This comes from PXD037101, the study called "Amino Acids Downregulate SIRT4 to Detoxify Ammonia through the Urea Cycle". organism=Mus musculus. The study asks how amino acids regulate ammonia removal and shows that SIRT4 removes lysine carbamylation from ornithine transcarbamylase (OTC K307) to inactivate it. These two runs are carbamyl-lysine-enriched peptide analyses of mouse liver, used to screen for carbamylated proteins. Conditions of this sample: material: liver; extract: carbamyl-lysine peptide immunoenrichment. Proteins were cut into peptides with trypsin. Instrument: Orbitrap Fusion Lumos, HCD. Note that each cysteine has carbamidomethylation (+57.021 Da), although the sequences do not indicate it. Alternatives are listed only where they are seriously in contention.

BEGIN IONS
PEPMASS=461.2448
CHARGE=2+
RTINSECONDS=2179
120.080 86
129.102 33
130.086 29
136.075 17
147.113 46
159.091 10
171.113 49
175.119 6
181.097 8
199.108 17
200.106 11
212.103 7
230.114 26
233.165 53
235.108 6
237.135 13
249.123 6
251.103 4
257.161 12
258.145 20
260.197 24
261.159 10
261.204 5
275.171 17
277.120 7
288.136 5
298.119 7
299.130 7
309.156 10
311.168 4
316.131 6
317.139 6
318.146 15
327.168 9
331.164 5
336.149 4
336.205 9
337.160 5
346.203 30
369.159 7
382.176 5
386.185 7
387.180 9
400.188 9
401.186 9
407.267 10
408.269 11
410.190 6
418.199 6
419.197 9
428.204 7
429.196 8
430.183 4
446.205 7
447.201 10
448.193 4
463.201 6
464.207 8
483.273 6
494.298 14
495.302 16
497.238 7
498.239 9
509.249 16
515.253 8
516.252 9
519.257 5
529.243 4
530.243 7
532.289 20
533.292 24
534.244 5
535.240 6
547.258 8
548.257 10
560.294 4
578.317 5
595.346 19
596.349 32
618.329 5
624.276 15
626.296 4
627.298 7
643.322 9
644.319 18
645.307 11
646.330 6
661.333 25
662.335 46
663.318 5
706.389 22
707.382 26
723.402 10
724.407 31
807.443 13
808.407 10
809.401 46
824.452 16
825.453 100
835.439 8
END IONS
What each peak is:
147.113,y1
275.171,y2
346.203,y3
532.289,y4
661.333,y5
331.164,y5++
808.407,y6
261.159,b2
129.102,y1-H2O
130.086,y1-NH3
257.161,y2-H2O
258.145,y2-NH3
515.253,y4-NH3
643.322,y5-H2O
233.165,a2
120.080,F immonium
159.091,W immonium
Candidate sequences:
* LFEWAQK: confident
Monoisotopic mass: 920.4756 Da | Matched intensity: 29% | Backbone bonds with an ion: 6 of 6 | Species: Mus musculus | Order not shown by the fragments: none